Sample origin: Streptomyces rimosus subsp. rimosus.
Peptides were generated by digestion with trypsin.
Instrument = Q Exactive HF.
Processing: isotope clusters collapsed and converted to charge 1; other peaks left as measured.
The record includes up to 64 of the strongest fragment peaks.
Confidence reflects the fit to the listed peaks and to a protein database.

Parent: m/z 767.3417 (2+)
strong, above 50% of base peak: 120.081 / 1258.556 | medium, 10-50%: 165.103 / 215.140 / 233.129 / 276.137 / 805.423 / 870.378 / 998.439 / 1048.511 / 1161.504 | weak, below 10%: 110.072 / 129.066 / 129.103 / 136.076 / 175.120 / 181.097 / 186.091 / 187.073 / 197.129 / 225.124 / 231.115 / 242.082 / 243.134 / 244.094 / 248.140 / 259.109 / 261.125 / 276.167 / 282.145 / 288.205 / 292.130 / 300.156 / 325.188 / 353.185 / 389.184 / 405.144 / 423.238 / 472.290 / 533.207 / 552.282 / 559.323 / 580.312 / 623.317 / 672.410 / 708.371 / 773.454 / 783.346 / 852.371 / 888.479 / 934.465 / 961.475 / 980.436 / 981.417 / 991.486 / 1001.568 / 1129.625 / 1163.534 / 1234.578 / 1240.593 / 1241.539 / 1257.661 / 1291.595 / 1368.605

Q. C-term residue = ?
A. R, that is, arginine.

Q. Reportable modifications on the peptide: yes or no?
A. Yes. Mods: carbamidomethylation on C7.

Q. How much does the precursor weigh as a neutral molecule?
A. 1532.669 Da, from (m/z − 1.00728) × 2.

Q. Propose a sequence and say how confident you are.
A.
1. FQPYQSC(+57.02)AEFTR	0.99

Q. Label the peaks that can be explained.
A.
175.120 → y1 +R
276.167 → y2 +T
423.238 → y3 +F
552.282 → y4 +E
623.317 → y5 +A
783.346 → y6 +C(+57.02)
870.378 → y7 +S
998.439 → y8 +Q
1161.504 → y9 +Y
1258.556 → y10 +P
276.137 → b2 +FQ
852.371 → y7-18
980.436 → y8-18
981.417 → y8-17
1241.539 → y10-17
1368.605 → y11-18
259.109 → b2-17
248.140 → a2
233.129 → int. PY-28
261.125 → int. PY
292.130 → int. YQ
389.184 → int. QPY
120.081 → imm(F)
136.076 → imm(Y)

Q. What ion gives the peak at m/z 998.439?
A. The m/z 998.439 peak is y8, meaning the last 8 residues (QSCAEFTR), charge 1+.

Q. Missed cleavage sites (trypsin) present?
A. No missed cleavages.